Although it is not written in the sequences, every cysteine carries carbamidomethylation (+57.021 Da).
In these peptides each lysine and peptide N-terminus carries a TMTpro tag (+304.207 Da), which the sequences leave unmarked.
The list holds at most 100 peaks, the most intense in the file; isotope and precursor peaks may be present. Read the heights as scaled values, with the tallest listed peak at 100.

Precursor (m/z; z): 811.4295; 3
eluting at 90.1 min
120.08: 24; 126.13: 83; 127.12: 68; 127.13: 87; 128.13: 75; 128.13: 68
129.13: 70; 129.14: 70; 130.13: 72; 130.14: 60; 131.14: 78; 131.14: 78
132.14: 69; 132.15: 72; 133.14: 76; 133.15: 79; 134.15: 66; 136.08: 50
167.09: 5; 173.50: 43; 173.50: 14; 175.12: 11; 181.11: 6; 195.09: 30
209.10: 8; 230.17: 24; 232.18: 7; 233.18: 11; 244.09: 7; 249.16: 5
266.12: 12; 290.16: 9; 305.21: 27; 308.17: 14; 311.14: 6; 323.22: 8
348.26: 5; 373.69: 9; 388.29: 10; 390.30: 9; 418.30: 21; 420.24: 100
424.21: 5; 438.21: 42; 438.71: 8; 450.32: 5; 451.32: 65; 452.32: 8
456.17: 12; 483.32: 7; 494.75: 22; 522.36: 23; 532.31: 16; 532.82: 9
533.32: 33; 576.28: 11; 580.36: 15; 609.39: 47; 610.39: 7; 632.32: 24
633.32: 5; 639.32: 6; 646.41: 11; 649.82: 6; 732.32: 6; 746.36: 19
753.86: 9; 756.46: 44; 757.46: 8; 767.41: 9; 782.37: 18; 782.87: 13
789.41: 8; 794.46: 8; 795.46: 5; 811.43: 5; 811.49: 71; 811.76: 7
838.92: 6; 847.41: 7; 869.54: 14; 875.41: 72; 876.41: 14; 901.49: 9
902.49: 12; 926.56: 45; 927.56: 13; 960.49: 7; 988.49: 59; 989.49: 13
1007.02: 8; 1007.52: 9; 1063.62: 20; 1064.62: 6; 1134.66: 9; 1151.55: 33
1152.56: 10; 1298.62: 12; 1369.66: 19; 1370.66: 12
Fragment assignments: 120.08: Imm-F, 126.13: reporter ion, 127.12: reporter ion, 127.13: reporter ion, 128.13: reporter ion, 128.13: reporter ion, 129.13: reporter ion, 129.14: reporter ion, 130.13: reporter ion, 130.14: reporter ion, 131.14: reporter ion, 131.14: reporter ion, 132.14: reporter ion, 132.15: reporter ion, 133.14: reporter ion, 133.15: reporter ion, 134.15: reporter ion, 136.08: Imm-Y, 167.09: int HG-CO, 181.11: int AH-CO, 195.09: int HG, 209.10: int AH, 244.09: int NE, 266.12: int AHG, 305.21: whole tag, 308.17: int HGL, 311.14: int YF, 420.24: b1, 451.32: y1, 452.32: y1+i, 456.17: int PDNE, 522.36: y2, 532.31: y7^2, 532.82: y7^2+i, 609.39: y3, 610.39: y3+i, 632.32: b3, 633.32: b3+i, 732.32: int PDNELY, 746.36: b4, 753.86: b10^2, 756.46: y4, 757.46: y4+i, 782.37: b11^2, 782.87: b11^2+i, 811.43: precursor^3, 811.76: precursor^3+i, 838.92: b12^2, 847.41: a5, 869.54: y5, 875.41: b5, 876.41: b5+i, 926.56: y6, 927.56: y6+i, 960.49: a6, 988.49: b6, 989.49: b6+i, 1007.02: y15^2, 1007.52: y15^2+i, 1063.62: y7, 1064.62: y7+i, 1134.66: y8, 1151.55: b7, 1152.56: b7+i, 1298.62: b8, 1369.66: b9, 1370.66: b9+i
Best hit: DPDNELYFAHGLFSAK
ID confidence: very strong
Mods: only the fixed ones | Molecular formula: C100[13C]14H168N22[15N]4O32 | Theoretical neutral mass: 2431.2669 Da | Matched intensity: 82% | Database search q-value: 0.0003 | From protein: Phosphatidylinositol-specific phospholipase C, X domain containing 3 (Plcxd3, D4A1H2) | Location: 105-120 | Protein's organism: Rattus norvegicus | Stretches of unproven order: P2-D3

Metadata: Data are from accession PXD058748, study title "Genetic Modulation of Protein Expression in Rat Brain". Organism of origin: Rattus norvegicus. Sample details: material: whole brain. The digesting enzyme was trypsin. Fragmentation was carried out by HCD, with Orbitrap Fusion as the instrument.